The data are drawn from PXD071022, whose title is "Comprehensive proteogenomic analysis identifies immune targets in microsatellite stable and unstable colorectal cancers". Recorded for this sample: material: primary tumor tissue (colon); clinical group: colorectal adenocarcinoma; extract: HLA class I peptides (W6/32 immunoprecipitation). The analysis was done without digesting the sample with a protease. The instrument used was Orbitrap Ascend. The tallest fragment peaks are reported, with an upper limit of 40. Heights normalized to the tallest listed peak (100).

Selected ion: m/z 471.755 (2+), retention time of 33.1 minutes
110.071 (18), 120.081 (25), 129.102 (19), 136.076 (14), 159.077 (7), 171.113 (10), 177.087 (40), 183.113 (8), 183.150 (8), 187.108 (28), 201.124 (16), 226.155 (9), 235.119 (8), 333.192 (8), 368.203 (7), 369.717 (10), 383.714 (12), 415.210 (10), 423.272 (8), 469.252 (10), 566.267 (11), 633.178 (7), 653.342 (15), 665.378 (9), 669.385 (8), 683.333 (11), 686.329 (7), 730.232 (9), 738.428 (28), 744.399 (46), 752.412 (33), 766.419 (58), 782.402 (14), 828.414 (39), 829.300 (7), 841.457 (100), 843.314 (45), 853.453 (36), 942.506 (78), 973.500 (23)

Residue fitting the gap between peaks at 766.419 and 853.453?
Between the peaks lies a gap of 87.034, matching serine (S), for which the residue mass is 87.032.

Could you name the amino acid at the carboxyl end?
Alanine, symbol A.

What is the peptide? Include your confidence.
TPNRPSLSA (0.99)

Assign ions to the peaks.
y2-H2O = 159.077 | a2 = 171.113 | y2 = 177.087 | PNR internal = 368.203 | b7^2+ = 383.714 | b4 = 469.252 | b6 = 653.342 | PNRPSL internal = 665.378 | a7 = 738.428 | y7 = 744.399 | b7 = 766.419 | y8 = 841.457 | b8 = 853.453 | parent = 942.506

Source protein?
BTB/POZ domain-containing protein 7 (BTBD7, Q9P203), residues 1069 to 1077.

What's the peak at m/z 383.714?
You are looking at b7^2+ at m/z 383.714, which corresponds to the first 7 residues (TPNRPSL), charge 2+.